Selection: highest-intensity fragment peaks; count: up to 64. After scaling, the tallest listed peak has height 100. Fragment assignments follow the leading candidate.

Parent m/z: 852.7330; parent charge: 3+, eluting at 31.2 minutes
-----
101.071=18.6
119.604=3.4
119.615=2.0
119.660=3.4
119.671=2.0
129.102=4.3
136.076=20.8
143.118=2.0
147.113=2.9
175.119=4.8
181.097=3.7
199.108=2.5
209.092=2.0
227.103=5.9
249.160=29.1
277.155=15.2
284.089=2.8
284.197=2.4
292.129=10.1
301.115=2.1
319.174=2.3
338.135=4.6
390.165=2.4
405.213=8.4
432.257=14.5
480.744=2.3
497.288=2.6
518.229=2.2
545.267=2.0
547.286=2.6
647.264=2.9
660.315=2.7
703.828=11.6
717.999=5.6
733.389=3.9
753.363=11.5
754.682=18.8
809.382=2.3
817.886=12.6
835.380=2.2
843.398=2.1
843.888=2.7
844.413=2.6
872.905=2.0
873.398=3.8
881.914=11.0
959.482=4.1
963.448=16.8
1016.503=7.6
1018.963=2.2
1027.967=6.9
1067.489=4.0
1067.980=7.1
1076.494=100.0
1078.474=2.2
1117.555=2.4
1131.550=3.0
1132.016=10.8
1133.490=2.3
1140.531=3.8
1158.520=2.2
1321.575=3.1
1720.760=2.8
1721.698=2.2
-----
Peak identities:
175.119: y1
319.174: y3
432.257: y4
547.286: y5
480.744: y8++
545.267: y9++
660.315: y11++
703.828: y12++
753.363: y13++
817.886: y14++
881.914: y15++
963.448: y16++
1027.967: y17++
1076.494: y18++
717.999: y18+++
1140.531: y19++
277.155: b2
405.213: b3
872.905: y15-H2O++
873.398: y15-NH3++
1018.963: y17-H2O++
1067.489: y18-H2O++
1067.980: y18-NH3++
1132.016: y19-NH3++
249.160: a2
199.108: PE-CO internal
209.092: PE-H2O internal
227.103: PE internal
292.129: YQ internal
390.165: PEY internal
647.264: PEYQE internal
101.071: immonium Q
136.076: immonium Y
First choice: LYQPEYQEVSTEEQREDISGR 0.99
Modified residues: none
Bonds covered: 15 of 20
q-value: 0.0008
Source protein: Hypoxia up-regulated protein 1 (HYOU1, A0A9L0R567)

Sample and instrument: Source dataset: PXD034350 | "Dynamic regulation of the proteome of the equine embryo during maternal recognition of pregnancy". Organism: Equus caballus. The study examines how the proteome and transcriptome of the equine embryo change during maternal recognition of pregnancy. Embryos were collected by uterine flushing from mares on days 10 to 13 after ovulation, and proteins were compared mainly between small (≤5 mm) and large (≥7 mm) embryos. The sample: material: embryo (conceptus). The enzyme used for digestion was trypsin. Run on Q Exactive HF, fragmented with HCD.